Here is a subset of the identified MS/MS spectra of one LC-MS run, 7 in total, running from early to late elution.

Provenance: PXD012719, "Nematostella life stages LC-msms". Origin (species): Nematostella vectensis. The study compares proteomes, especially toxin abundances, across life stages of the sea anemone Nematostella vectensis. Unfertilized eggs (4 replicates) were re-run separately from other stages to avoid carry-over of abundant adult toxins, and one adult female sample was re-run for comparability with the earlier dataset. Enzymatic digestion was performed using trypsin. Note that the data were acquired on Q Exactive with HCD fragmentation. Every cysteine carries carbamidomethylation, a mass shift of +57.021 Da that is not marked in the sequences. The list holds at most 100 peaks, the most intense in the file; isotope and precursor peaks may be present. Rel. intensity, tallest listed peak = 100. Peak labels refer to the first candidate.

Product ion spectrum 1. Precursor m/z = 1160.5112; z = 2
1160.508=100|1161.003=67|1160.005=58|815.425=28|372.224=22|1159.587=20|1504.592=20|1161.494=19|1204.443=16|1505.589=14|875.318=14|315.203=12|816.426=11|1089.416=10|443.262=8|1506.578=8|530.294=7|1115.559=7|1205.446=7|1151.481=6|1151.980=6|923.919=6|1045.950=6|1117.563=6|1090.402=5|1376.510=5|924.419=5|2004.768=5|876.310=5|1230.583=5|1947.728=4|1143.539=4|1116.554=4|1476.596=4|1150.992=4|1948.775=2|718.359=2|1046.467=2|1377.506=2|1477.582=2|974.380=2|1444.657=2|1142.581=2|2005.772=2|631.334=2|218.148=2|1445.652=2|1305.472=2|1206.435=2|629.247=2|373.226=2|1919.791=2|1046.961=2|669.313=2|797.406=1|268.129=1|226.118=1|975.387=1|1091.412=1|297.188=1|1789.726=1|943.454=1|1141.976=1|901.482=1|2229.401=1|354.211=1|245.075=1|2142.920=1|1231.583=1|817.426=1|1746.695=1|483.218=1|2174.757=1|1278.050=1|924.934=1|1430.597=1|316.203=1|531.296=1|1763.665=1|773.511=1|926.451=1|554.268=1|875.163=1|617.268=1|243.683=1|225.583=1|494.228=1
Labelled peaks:
218.148 y2
315.203 y3
372.224 y4
443.262 y5
530.294 y6
631.334 y7
718.359 y8
815.425 y9
1115.559 y12
1230.583 y13
1444.657 y15
923.919 y18++
1045.950 y20++
876.310 b7
1090.402 b9
1948.775 b18
297.188 y3-H2O
354.211 y4-H2O
797.406 y9-H2O
926.451 y10-NH3
1151.481 p-H2O++
226.118 int. QP
245.075 int. DE
316.203 y3 isotope
373.226 y4 isotope
531.296 y6 isotope
816.426 y9 isotope
817.426 y9 2nd isotope
924.419 y18++ isotope
1091.412 b9 isotope
1116.554 y12 isotope
1151.980 p-H2O++ isotope
1231.583 y13 isotope
1445.652 y15 isotope
Sequences that fit:
1. (carb)-ADEDRMDVDDTAQPSTSAGPAK [probable, 85%]
Matched intensity: 28%
Taxon: Nematostella vectensis
Residues the ladder does not order: A1-D2, E3-D4, R5-D7, V8-D9, T11-Q13, A21-K22

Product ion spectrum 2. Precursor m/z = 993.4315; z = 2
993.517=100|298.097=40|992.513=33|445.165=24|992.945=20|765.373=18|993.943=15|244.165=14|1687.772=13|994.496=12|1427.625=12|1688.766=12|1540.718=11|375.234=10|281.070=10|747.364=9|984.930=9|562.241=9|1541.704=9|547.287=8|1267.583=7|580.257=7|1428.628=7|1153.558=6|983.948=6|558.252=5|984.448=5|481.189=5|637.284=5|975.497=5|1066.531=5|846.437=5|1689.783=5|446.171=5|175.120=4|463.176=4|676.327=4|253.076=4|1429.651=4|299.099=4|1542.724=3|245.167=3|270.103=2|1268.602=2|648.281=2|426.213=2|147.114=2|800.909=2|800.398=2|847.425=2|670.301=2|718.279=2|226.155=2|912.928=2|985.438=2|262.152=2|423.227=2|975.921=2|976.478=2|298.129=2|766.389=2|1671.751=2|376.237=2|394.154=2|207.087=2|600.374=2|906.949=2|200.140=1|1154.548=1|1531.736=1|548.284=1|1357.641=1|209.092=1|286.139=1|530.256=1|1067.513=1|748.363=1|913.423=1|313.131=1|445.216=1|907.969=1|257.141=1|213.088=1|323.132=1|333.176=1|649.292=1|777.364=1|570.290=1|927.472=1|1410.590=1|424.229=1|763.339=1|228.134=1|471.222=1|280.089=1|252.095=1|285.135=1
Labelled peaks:
175.120 y1
262.152 y2
375.234 y3
547.287 y5
676.327 y6
747.364 y7
846.437 y8
1066.531 y10
1153.558 y11
1267.583 y12
1427.625 y13
1540.718 y14
1687.772 y15
912.928 y16++
298.097 b2
445.165 b3
558.252 b4
718.279 b5
530.256 y5-NH3
1410.590 y13-NH3
280.089 b2-H2O
270.103 a2
983.948 p-H2O++
257.141 int. HF-CO
285.135 int. HF
286.139 int. GDL
299.099 b2 isotope
376.237 y3 isotope
446.171 b3 isotope
748.363 y7 isotope
913.423 y16++ isotope
984.448 p-H2O++ isotope
1428.628 y13 isotope
1688.766 y15 isotope
1689.783 y15 2nd isotope
Sequences that fit:
1. CHFLCNSGYVAEGDLSR at M+1 [secure, 99%]
Matched intensity: 39%
Taxon: Nematostella vectensis
Residues the ladder does not order: G8-Y9, G13-D14

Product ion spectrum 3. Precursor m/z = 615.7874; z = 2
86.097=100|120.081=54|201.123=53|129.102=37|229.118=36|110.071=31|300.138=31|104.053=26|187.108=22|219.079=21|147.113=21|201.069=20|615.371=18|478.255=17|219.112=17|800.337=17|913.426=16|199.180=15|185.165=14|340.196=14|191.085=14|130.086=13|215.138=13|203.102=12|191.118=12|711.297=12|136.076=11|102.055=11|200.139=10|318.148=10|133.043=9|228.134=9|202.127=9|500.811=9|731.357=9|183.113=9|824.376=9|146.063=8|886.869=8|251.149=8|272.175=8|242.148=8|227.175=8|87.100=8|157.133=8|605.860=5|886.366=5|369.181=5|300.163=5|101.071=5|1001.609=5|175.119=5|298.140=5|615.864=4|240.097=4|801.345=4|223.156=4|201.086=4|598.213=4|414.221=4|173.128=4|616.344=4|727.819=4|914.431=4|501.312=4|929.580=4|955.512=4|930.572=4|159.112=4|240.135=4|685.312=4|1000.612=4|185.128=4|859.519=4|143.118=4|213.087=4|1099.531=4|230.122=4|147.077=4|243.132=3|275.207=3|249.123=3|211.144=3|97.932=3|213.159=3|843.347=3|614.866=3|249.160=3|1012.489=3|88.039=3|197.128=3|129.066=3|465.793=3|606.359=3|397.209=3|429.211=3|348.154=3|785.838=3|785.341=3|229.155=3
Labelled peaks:
340.196 y3
685.312 y6
800.337 y7
913.426 y8
1012.489 y9
1099.531 y10
219.079 b2
318.148 b3
185.128 y2-H2O
201.069 b2-H2O
300.138 b3-H2O
191.085 a2
86.097 immonium L/I
88.039 immonium D
102.055 immonium E
104.053 immonium M
110.071 immonium H
87.100 immonium L/I isotope
801.345 y7 isotope
914.431 y8 isotope
Sequences that fit:
1. MSVIDDETHLA [secure, 99%]
Matched intensity: 33%
Cleavage: one end was not made by the enzyme
Residues the ladder does not order: D6-T8, H9-A11

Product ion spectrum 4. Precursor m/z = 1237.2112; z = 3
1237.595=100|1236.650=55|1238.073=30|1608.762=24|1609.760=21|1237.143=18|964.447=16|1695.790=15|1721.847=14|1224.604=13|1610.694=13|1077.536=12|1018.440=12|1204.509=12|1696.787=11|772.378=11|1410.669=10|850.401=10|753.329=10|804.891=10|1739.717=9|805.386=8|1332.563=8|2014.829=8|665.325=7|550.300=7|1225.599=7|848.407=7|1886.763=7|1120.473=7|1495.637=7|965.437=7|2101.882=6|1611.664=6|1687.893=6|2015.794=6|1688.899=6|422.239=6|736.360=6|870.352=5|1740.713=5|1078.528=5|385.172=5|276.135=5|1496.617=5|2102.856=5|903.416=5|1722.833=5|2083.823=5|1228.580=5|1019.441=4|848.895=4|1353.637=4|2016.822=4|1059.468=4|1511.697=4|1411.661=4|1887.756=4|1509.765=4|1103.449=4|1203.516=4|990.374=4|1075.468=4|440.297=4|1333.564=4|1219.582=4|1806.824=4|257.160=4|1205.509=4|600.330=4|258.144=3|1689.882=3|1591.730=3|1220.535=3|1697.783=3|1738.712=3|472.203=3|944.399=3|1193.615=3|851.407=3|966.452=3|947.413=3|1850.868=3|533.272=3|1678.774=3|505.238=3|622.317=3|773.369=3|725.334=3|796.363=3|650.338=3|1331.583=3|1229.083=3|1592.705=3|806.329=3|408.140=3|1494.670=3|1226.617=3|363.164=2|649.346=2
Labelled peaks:
422.239 y3
550.300 y4
665.325 y5
736.360 y6
850.401 y7
964.447 y8
1077.536 y9
1224.604 y10
1353.637 y11
1410.669 y12
1511.697 y13
1608.762 y14
804.891 y14++
1695.790 y15
848.407 y15++
440.297 b4
600.330 b5
772.378 b7
903.416 b8
1018.440 b9
1075.468 b10
1204.509 b11
1332.563 b12
1495.637 b13
1739.717 b15
870.352 b15++
1886.763 b16
2014.829 b17
2101.882 b18
257.160 y2-H2O
258.144 y2-NH3
533.272 y4-NH3
947.413 y8-NH3
1494.670 y13-NH3
1591.730 y14-NH3
796.363 y14-NH3++
1678.774 y15-NH3
1806.824 y16-NH3
2083.823 b18-H2O
276.135 int. FQ
363.164 int. FQS
385.172 int. PTGE
408.140 int. YDE
805.386 y14++ isotope
851.407 y7 isotope
1019.441 b9 isotope
1205.509 b11 isotope
1225.599 y10 isotope
1333.564 b12 isotope
1411.661 y12 isotope
1609.760 y14 isotope
1696.787 y15 isotope
1697.783 y15 2nd isotope
1740.713 b15 isotope
1887.756 b16 isotope
Sequences that fit:
1. LRGLCGDMN(deam)GEQYDEFQSPTGEFLNNADQFQK [secure, 99%]
Matched intensity: 49%
Taxon: Nematostella vectensis
Residues the ladder does not order: L1-L4, G6-D7, D14-E15, F30-K32

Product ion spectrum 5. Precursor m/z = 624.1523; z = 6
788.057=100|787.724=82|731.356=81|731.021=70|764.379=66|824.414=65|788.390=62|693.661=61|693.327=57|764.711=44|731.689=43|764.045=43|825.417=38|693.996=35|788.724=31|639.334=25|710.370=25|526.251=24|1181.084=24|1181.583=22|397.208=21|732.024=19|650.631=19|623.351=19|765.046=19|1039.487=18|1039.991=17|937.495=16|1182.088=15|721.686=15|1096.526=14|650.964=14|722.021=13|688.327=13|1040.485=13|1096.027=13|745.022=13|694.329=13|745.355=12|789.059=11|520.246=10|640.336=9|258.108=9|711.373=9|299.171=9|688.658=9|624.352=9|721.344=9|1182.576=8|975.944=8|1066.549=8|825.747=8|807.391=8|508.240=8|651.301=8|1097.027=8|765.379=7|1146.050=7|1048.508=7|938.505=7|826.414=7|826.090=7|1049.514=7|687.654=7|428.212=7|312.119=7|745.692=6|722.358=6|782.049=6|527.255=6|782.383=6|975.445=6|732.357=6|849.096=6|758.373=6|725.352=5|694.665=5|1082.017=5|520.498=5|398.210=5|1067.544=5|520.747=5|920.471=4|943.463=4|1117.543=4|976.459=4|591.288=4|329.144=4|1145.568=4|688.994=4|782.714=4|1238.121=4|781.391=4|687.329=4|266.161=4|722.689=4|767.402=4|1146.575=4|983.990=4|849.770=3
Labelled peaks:
397.208 y3
526.251 y4
639.334 y5
710.370 y6
824.414 y7
937.495 y8
1066.549 y9
266.161 b2
1039.487 b18++
693.327 b18+++
1096.027 b19++
731.021 b19+++
1145.568 b20++
764.045 b20+++
1181.084 b21++
787.724 b21+++
849.096 b23+++
508.240 y4-H2O
807.391 y7-NH3
920.471 y8-NH3
520.246 b9-H2O++
591.288 b11-H2O++
258.108 int. QE
299.171 int. LNA
329.144 int. AQE
428.212 int. ELNA
398.210 y3 isotope
520.747 b9-H2O++ isotope
527.255 y4 isotope
640.336 y5 isotope
693.661 b18+++ isotope
693.996 b18+++ 2nd isotope
694.329 b18+++ 3rd isotope
711.373 y6 isotope
731.356 b19+++ isotope
731.689 b19+++ 2nd isotope
732.024 b19+++ 3rd isotope
764.379 b20+++ isotope
764.711 b20+++ 2nd isotope
765.046 b20+++ 3rd isotope
788.057 b21+++ isotope
788.390 b21+++ 2nd isotope
788.724 b21+++ 3rd isotope
825.417 y7 isotope
826.414 y7 2nd isotope
938.505 y8 isotope
1039.991 b18++ isotope
1040.485 b18++ 2nd isotope
1067.544 y9 isotope
1096.526 b19++ isotope
1097.027 b19++ 2nd isotope
1181.583 b21++ isotope
1182.088 b21++ 2nd isotope
Sequences that fit:
1. KHEAFESDLAAHQDRVDQIVAIAQELNALEYSK at M+1 [secure, 98%]
Matched intensity: 79%
Residues the ladder does not order: K1-H2, E3-Q18, I22-A23, Y31-K33

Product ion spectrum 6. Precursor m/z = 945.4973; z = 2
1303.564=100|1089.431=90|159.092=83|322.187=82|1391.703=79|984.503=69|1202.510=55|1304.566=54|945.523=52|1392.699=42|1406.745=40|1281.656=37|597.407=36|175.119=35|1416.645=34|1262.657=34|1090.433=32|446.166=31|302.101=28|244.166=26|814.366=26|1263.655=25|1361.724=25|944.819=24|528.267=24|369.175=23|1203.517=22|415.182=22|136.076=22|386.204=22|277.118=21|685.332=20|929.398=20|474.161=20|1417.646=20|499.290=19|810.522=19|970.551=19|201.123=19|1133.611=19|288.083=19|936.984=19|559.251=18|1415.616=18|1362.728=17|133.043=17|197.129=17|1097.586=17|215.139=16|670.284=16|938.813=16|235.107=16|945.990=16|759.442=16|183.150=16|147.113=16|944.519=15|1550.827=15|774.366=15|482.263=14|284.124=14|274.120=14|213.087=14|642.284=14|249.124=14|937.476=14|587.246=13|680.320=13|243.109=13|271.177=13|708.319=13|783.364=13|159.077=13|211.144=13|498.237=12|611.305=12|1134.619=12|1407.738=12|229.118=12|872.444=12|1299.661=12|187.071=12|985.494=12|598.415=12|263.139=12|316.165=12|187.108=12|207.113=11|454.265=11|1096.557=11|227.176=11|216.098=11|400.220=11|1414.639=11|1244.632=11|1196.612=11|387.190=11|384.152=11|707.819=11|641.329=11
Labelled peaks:
175.119 y1
597.407 y5
810.522 y8
970.551 y9
1133.611 y10
1262.657 y11
1361.724 y12
187.071 b2
302.101 b3
415.182 b4
528.267 b5
271.177 y2-NH3
159.077 a2
387.190 a4
133.043 immonium C(cam)
136.076 immonium Y
598.415 y5 isotope
1134.619 y10 isotope
1263.655 y11 isotope
1362.728 y12 isotope
Sequences that fit:
1. DADLLVEYCGGVPLVLR at M+1 [secure, 99%]
Matched intensity: 18%
Taxon: Nematostella vectensis
Residues the ladder does not order: D1-A2, G10-V12, P13-L16

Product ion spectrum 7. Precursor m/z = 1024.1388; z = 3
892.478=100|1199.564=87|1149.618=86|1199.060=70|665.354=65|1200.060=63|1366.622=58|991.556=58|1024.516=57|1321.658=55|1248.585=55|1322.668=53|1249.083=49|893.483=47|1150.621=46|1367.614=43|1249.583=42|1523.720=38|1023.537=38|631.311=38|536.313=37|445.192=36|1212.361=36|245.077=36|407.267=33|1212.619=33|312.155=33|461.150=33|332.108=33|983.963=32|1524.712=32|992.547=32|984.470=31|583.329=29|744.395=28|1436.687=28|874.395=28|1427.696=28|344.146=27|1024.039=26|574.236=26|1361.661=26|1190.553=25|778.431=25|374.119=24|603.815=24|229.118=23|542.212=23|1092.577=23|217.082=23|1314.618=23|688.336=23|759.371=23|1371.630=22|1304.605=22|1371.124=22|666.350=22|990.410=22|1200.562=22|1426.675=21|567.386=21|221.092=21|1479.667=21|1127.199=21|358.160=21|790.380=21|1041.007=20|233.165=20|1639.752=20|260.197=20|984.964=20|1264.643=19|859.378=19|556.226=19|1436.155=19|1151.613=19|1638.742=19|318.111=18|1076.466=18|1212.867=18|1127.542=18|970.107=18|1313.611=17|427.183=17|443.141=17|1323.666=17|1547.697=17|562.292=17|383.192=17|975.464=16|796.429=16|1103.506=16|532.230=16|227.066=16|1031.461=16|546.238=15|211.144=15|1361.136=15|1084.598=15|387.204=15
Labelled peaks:
260.197 y2
407.267 y3
536.313 y4
665.354 y5
778.431 y6
892.478 y7
991.556 y8
1092.577 y9
1149.618 y10
1264.643 y11
1321.658 y12
1436.687 y13
1523.720 y14
1638.742 y15
983.963 y18++
1199.060 y22++
1248.585 y23++
445.192 b4
574.236 b5
859.378 b8
990.410 b9
1103.506 b10
975.464 y18-NH3++
1190.553 y22-NH3++
1304.605 y24-NH3++
312.155 b3-H2O
427.183 b4-H2O
556.226 b5-H2O
546.238 a5
217.082 int. SE
227.066 int. ED-H2O
229.118 int. EV
245.077 int. ED
318.111 int. GEM
332.108 int. SED
344.146 int. DEV
374.119 int. EDE
461.150 int. SEDE
893.483 y7 isotope
984.470 y18++ isotope
984.964 y18++ 2nd isotope
1150.621 y10 isotope
1199.564 y22++ isotope
1200.060 y22++ 2nd isotope
1200.562 y22++ 3rd isotope
1249.083 y23++ isotope
1249.583 y23++ 2nd isotope
1322.668 y12 isotope
1323.666 y12 2nd isotope
1524.712 y14 isotope
1639.752 y15 isotope
Sequences that fit:
1. LSEDEVGEMIKEADSDGDGTVNIEEFIK at M+1 [secure, 98%]
Matched intensity: 61%
Taxon: Nematostella vectensis
Residues the ladder does not order: L1-D4, G7-E8, K11-A13, I27-K28